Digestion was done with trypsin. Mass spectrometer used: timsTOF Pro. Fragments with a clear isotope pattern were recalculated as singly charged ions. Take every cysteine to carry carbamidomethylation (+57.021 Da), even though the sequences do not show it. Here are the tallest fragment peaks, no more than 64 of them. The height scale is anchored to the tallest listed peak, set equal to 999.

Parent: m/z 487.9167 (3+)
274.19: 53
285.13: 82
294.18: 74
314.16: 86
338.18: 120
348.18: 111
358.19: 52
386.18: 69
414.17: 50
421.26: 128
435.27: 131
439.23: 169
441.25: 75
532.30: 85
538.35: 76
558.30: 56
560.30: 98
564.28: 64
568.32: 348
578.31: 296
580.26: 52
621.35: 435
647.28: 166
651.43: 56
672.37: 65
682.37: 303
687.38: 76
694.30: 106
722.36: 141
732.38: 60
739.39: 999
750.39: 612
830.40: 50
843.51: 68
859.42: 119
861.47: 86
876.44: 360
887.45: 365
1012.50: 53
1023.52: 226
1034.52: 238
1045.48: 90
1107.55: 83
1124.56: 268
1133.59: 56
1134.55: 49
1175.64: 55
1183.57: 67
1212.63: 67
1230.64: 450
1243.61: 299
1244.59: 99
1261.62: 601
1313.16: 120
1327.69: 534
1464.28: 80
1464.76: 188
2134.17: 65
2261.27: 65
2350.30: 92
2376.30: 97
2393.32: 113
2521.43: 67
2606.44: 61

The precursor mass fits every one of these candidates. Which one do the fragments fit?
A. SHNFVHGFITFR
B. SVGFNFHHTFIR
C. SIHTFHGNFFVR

C, peptide SIHTFHGNFFVR. Looking at matched b and y ions, we get 0 for A, 1 for B and 11 for C.

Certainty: near certain, 99%
Peak identities: 274.19 is y2, 285.13 is int. FH, 338.18 is b3, 386.18 is int. HTF, 421.26 is y3, 439.23 is b4, 568.32 is y4, 682.37 is y5, 722.36 is y6-NH3, 739.39 is y6, 859.42 is y7-NH3, 876.44 is y7, 1023.52 is y8, 1124.56 is y9, 1243.61 is y10-H2O, 1244.59 is y10-NH3, 1261.62 is y10